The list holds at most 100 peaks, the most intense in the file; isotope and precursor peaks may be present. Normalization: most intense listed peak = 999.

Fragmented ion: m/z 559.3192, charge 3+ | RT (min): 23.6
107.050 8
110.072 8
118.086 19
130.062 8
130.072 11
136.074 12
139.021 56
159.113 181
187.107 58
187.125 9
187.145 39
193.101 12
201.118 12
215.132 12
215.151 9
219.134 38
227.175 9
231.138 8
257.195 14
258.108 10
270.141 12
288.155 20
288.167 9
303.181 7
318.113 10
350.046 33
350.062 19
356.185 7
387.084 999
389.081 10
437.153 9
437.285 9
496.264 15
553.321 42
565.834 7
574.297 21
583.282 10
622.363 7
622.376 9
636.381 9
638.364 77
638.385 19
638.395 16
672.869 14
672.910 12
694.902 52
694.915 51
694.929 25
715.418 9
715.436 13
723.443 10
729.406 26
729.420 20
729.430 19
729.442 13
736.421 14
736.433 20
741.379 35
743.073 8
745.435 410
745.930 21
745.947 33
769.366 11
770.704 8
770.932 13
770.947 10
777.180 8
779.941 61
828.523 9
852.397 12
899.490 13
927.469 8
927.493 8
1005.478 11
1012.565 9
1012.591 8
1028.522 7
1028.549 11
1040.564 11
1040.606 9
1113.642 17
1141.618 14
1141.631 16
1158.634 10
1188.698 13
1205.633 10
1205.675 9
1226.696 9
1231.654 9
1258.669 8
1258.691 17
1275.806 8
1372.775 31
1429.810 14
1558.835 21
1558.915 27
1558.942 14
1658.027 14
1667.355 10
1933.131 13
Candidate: SVTLSTCRGIRGLITV
Confidence in the match: fairly confident, 90%
Modifications: none | Chemical formula: C71H130N22O22S | Explained intensity: 36% | From protein: Disintegrin and metalloproteinase domain-containing protein 19 (ADAM19, Q9H013) | Protein positions: 126-141 | Protein's organism: Homo sapiens | Observed mass: 1674.936 Da | Residues the ladder does not order: S1-V2, T6-R8, G9-G12
Ions assigned: 745.435 -> y14²⁺ | 159.113 -> a2 | 638.364 -> y12²⁺ | 779.941 -> b15²⁺ | 187.107 -> b2 | 694.902 -> y13²⁺ | 553.321 -> precursor-H2O³⁺ | 219.134 -> y2 | 745.947 -> y14²⁺ iso1 | 1558.835 -> b15 | 745.930 -> y14²⁺ iso1 | 729.420 -> b14²⁺ | 288.155 -> b3 | 118.086 -> y1 | 1258.691 -> y12-NH3 | 672.869 -> b13²⁺ | 736.421 -> y14-H2O²⁺ | 770.932 -> b15-H2O²⁺ | 1188.698 -> y11 | 270.141 -> b3-H2O | 201.118 -> y2-H2O | 1231.654 -> b12 | 828.523 -> y8

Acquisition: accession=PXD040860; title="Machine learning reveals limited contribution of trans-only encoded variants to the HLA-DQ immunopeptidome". Organism: Homo sapiens. Experimental condition: run type: fraction series; strain: IHW09060; material: HLA-homozygous B lymphoblastoid cells; medium: RPMI with 15% fetal bovine serum and sodium pyruvate; extract: HLA-DQ-bound peptides (SPVL3 antibody affinity eluate); fraction: RP-HPLC fraction 24. No protease was added before measurement. Spectra were acquired on TripleTOF 5600.